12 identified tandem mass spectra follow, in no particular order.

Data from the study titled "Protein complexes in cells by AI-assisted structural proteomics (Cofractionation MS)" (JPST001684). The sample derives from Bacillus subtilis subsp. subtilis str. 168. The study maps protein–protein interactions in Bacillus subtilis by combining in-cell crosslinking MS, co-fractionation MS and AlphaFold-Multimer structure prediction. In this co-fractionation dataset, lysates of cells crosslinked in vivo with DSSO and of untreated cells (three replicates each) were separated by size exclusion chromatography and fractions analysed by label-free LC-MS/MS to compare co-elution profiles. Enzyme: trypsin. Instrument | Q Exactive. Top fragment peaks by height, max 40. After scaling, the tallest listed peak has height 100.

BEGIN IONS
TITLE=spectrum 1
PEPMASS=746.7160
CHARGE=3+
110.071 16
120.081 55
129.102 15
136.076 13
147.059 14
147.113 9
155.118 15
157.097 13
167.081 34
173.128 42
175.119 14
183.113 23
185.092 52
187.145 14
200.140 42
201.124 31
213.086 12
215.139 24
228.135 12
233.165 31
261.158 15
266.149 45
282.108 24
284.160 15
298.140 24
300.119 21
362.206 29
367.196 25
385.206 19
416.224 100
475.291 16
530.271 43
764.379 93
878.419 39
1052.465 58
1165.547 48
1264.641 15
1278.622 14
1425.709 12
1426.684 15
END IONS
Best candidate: LSDPSVTLFILC[+71.0371]NPHNPSGR
Probability: 90%
Protein: Cystathionine beta-lyase PatB (patB, Q08432); Neutral mass: 2237.126 Da
Fragment assignments:
immonium H	110.071
immonium F	120.081
int. PS-CO	157.097
int. PS-H2O	167.081
a2	173.128
y1	175.119
b2-H2O	183.113
int. PS	185.092
int. TL-CO	187.145
b2	201.124
int. DP	213.086
int. TL	215.139
int. LF-CO	233.165
int. LF	261.158
int. PSV-H2O	266.149
int. SDP-H2O	282.108
int. PSV	284.160
b3-H2O	298.140
int. SDP	300.119
int. TLF	362.206
int. PSVT	385.206
y4	416.224
int. TLFI	475.291
y5	530.271
y7	764.379
y8	878.419
y9	1052.465
y10	1165.547
y11	1278.622
y12	1425.709

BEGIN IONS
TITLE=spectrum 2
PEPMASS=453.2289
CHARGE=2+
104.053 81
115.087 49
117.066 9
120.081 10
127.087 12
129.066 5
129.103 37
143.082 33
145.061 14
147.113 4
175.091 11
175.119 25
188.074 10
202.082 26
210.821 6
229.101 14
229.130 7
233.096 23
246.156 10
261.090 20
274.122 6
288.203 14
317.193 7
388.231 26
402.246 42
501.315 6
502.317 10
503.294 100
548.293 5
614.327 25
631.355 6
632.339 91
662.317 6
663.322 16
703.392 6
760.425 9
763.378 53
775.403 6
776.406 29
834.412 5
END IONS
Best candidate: AAMETGVAR
Probability: 99%
Precursor error: -0.4 ppm; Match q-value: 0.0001; Protein: Bifunctional malic/malolactic enzyme (ytsJ, O34962); Neutral mass: 904.443 Da
Fragment assignments:
immonium M	104.053
a2	115.087
b2	143.082
y1	175.119
y2-NH3	229.130
int. ME-CO	233.096
y2	246.156
int. ME	261.090
b3	274.122
y4	402.246
y5	503.294
y6-H2O	614.327
y6	632.339
y7	763.378
y8	834.412

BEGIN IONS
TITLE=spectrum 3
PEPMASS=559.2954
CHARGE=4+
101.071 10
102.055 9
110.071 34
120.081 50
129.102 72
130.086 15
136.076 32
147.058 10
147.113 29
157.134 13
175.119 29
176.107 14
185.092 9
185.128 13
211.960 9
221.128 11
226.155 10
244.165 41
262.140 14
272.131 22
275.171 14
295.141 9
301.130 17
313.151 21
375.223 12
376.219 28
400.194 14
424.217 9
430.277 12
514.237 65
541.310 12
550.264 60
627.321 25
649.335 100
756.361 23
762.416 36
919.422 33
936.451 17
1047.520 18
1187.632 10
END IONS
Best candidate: RDQNIEYKPSQIIVC[+71.0371]TGAK
Probability: 90%
Protein: Aspartate aminotransferase (aspB, P53001); Neutral mass: 2233.152 Da
Fragment assignments:
immonium Q	101.071
immonium E	102.055
y1-H2O	129.102
y1-NH3	130.086
immonium Y	136.076
y1	147.113
int. PS	185.092
int. KP	226.155
b2	272.131
y3	275.171
int. PSQ-H2O	295.141
int. PSQ	313.151
y4	376.219
b3	400.194
b4	514.237
y5	550.264
b5	627.321
y6	649.335
b6	756.361
y7	762.416
b7	919.422
b8	1047.520
y11	1187.632

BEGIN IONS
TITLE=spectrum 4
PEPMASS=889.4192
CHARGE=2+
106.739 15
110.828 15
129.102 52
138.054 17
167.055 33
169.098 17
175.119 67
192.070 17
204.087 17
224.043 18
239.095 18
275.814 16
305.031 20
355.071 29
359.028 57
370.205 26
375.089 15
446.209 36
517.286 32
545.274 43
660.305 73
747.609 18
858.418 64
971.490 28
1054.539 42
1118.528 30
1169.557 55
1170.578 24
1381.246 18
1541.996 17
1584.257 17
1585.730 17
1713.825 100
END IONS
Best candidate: KGEMVDM[+15.9949]INNGNGQVR
Probability: 90%
Precursor error: -0.5 ppm; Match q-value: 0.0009; Protein: Large ribosomal subunit assembly factor BipA (bipA, O07631); Neutral mass: 1776.824 Da
Fragment assignments:
b2-NH3	169.098
y1	175.119
b4	446.209
b5	545.274
b6	660.305
y8	858.418
y9	971.490
y10-CH4SO	1054.539
y10	1118.528
y11-CH4SO	1169.557
b15-H2O	1585.730

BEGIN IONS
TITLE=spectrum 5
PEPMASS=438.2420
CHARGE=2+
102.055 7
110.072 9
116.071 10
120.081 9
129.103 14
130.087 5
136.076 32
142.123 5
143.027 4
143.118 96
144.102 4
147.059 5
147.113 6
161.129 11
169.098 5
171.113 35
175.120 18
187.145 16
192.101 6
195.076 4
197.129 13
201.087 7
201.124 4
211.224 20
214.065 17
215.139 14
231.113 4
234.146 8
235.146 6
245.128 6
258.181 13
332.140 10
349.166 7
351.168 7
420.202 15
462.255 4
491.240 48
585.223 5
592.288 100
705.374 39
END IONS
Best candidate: GIITAAC[+71.0371]R
Probability: 90%
Protein: Putative ribosomal N-acetyltransferase YdaF (ydaF, P96579); Neutral mass: 874.469 Da
Fragment assignments:
a2	143.118
b2	171.113
y1	175.120
int. IT-CO	187.145
int. IT-H2O	197.129
int. IT	215.139
y2-NH3	332.140
y2	349.166
y3	420.202
y4	491.240
y5	592.288
y6	705.374

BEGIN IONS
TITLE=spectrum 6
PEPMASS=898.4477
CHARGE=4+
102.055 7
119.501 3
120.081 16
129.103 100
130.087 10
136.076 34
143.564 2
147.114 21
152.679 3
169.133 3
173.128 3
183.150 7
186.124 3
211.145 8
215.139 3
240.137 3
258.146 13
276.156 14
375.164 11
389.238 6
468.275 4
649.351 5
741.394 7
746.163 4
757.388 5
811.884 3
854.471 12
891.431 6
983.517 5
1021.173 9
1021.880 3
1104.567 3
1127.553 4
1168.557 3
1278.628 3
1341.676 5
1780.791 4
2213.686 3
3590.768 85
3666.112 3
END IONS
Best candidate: [-17.0265]-QAGYKPIIESGKEQANLFYEYEDERFLIEK
Probability: 90%
Precursor error: +0.0 ppm; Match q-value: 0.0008; Protein: Putative cysteine ligase BshC (bshC, P55342); Neutral mass: 3589.762 Da
Fragment assignments:
immonium E	102.055
immonium F	120.081
y1-H2O	129.103
y1-NH3	130.087
immonium Y	136.076
y1	147.114
y2-H2O	258.146
y2	276.156
y3	389.238
b7	741.394
b8	854.471
b9	983.517
b11	1127.553
y18(2+)	1168.557
y10	1341.676
parent	3590.768

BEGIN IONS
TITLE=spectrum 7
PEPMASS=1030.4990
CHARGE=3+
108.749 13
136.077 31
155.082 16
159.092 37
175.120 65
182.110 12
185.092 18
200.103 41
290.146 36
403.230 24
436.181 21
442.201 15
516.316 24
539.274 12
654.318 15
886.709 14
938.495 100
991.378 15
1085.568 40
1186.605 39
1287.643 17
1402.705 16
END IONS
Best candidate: QASPSLSLWNGYGPTENTTFSTSFLIDR
Probability: 90%
Precursor error: -0.8 ppm; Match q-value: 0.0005; Protein: Surfactin synthase subunit 2 (srfAB, Q04747); Neutral mass: 3088.475 Da
Fragment assignments:
immonium Y	136.077
int. GP	155.082
immonium W	159.092
y1	175.120
int. SP	185.092
b2	200.103
y2	290.146
y3	403.230
y4	516.316
b7-NH3	654.318
y8	938.495
y9	1085.568
y10	1186.605
y11	1287.643

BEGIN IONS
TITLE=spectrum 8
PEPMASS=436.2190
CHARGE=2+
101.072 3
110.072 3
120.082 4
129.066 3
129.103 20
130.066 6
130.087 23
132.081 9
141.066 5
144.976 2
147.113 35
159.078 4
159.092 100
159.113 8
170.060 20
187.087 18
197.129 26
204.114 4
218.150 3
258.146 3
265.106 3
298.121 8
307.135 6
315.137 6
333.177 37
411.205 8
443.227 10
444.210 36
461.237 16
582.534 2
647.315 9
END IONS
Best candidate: [-17.0265]-QLWQGEK
Probability: 99%
Precursor error: -0.1 ppm; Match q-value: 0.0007; Protein: Phenylalanine--tRNA ligase beta subunit (pheT, P17922); Neutral mass: 870.423 Da
Fragment assignments:
immonium Q	101.072
y1-H2O	129.103
y1-NH3	130.087
y1	147.113
immonium W	159.092
a2	197.129
y2-H2O	258.146
y3	333.177
b3	411.205
y4-H2O	443.227
y4-NH3	444.210
y4	461.237
y5	647.315

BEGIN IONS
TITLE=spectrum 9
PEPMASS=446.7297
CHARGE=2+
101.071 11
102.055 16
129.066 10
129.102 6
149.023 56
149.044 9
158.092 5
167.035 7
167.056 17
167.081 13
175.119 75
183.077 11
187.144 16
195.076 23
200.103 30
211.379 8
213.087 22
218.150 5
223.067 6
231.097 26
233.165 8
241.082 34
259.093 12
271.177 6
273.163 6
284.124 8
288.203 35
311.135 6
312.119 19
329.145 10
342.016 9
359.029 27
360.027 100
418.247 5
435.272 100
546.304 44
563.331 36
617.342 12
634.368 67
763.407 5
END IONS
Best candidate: EEAQFIR
Probability: 99%
Precursor error: -0.2 ppm; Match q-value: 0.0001; Protein: Inosine-5'-monophosphate dehydrogenase (guaB, P21879); Neutral mass: 891.445 Da
Fragment assignments:
immonium Q	101.071
a1	102.055
y1-NH3	158.092
y1	175.119
int. AQ	200.103
a2	231.097
b2-H2O	241.082
b2	259.093
y2-NH3	271.177
y2	288.203
int. EAQ-H2O	311.135
b3-H2O	312.119
int. EAQ	329.145
y3-NH3	418.247
y3	435.272
y4-NH3	546.304
y4	563.331
y5-NH3	617.342
y5	634.368
y6	763.407

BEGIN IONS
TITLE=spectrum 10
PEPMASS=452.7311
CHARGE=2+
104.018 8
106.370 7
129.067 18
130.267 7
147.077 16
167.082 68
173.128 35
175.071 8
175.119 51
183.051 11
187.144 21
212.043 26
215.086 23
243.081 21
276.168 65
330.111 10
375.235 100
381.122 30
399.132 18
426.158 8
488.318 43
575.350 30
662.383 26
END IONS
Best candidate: [-17.0265]-QMSSLVTR
Probability: 99%
Precursor error: -0.8 ppm; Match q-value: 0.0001; Protein: Dihydrolipoyl dehydrogenase (pdhD, P21880); Neutral mass: 903.448 Da
Fragment assignments:
int. SS-CO	147.077
int. SS	175.071
y1	175.119
a2	215.086
b2	243.081
y2	276.168
b3	330.111
y3	375.235
b4-H2O	399.132
y4	488.318
y5	575.350
y6	662.383

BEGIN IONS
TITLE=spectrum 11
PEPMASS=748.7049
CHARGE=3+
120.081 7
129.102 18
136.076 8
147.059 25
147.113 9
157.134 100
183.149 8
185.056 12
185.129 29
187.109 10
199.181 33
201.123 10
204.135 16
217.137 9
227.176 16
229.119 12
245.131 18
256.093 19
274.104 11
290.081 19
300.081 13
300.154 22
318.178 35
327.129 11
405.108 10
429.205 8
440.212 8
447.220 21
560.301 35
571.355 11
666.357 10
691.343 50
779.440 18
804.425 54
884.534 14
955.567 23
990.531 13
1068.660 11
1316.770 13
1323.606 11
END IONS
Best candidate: LLGGGGPNIDC[+71.0371]DASVLMLENGK
Probability: 90%
Protein: Stress response protein SCP2 (yceC, P81100); Neutral mass: 2243.093 Da
Fragment assignments:
y1-H2O	129.102
y1	147.113
y2-NH3	187.109
a2	199.181
int. ID-CO	201.123
y2	204.135
int. LM-CO	217.137
b2	227.176
int. ID	229.119
int. LM	245.131
int. DAS-H2O	256.093
int. DAS	274.104
int. DC[+71.0371]	290.081
y3	318.178
int. DC[+71.0371]D	405.108
y4-H2O	429.205
int. PNID	440.212
y4	447.220
y5	560.301
b8	666.357
y6	691.343
b9	779.440
y7	804.425
y9	990.531
b14-H2O	1323.606

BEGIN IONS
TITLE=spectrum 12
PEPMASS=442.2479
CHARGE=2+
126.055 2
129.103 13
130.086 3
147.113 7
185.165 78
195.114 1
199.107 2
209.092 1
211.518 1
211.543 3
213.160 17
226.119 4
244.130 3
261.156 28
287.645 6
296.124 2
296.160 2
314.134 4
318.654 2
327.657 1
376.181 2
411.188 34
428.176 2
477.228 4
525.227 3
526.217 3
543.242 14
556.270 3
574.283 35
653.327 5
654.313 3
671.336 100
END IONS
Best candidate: VIPPTDNK
Probability: 99%
Precursor error: +0.2 ppm; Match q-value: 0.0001; Protein: Iron-sulfur cluster assembly protein SufB (sufB, O32162); Neutral mass: 882.481 Da
Fragment assignments:
y1-H2O	129.103
y1-NH3	130.086
y1	147.113
a2	185.165
int. PP	195.114
int. PT	199.107
b2	213.160
y2-NH3	244.130
y2	261.156
y5(2+)	287.645
int. PTD-H2O	296.124
int. PPT	296.160
int. PTD	314.134
y6-NH3(2+)	327.657
y3	376.181
int. PPTD	411.188
int. PTDN	428.176
y4	477.228
int. PPTDN	525.227
y5-H2O	556.270
y5	574.283
y6-H2O	653.327
y6-NH3	654.313
y6	671.336